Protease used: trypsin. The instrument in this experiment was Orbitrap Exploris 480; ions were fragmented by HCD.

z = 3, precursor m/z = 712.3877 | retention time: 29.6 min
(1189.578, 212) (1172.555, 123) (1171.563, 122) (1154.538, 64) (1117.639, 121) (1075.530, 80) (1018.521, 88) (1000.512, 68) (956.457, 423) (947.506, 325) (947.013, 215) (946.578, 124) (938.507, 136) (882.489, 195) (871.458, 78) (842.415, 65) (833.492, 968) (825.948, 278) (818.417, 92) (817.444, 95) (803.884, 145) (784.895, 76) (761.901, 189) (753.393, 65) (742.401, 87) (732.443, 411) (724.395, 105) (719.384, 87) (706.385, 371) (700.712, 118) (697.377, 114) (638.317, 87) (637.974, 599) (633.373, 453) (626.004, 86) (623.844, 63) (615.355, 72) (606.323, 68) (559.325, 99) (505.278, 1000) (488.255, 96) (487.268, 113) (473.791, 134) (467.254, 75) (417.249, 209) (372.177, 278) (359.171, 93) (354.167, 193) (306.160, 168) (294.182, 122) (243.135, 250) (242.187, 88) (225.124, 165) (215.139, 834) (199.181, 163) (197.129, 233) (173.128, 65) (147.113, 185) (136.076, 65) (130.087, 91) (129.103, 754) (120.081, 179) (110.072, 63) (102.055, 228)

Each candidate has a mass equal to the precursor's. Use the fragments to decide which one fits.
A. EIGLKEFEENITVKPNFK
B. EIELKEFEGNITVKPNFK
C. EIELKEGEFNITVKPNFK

B
For the b and y ions, the match counts are 14 for A, 23 for B and 19 for C.

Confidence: almost certain
Fragment assignments: y1 147.113; y2 294.182; y4 505.278; y5 633.373; y6 732.443; y7 833.492; y7++ 417.249; y8 946.578; y8++ 473.791; y10 1117.639; y10++ 559.325; y11++ 623.844; y12++ 697.377; y13++ 761.901; y14++ 825.948; y15++ 882.489; y16++ 947.013; b2 243.135; b3 372.177; b6 742.401; b8 1018.521; b9 1075.530; b10 1189.578; y1-H2O 129.103; y1-NH3 130.087; y4-H2O 487.268; y4-NH3 488.255; y13-NH3++ 753.393; y16-NH3++ 938.507; b2-H2O 225.124; b3-H2O 354.167; b4-H2O 467.254; b6-H2O 724.395; b7-H2O 871.458; b10-H2O 1171.563; b10-NH3 1172.555; a1 102.055; a2 215.139; precursor-H2O+++ 706.385; internal LK 242.187; internal PNF 359.171; imm F 120.081; y16++ isotope 947.506